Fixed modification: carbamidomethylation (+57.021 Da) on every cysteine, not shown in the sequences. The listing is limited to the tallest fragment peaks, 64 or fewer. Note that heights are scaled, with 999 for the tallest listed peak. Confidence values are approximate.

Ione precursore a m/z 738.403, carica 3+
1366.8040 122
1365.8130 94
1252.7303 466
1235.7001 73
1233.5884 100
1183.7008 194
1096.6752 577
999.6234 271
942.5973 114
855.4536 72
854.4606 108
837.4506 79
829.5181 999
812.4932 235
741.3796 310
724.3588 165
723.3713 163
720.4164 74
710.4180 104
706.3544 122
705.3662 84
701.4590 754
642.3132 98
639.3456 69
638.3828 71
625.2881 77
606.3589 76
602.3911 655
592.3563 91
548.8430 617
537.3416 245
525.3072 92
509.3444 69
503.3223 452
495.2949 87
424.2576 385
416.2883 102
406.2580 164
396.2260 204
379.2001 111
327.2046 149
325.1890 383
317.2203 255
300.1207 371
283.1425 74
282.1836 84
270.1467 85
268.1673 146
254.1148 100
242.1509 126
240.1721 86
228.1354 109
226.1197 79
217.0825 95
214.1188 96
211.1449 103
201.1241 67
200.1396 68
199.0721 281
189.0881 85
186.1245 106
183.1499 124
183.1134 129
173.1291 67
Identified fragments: none made
Shortlist: none found

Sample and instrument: The sample was obtained from Homo sapiens. The protease used was trypsin. Fragmentation was carried out by HCD, with Orbitrap Fusion Lumos as the instrument.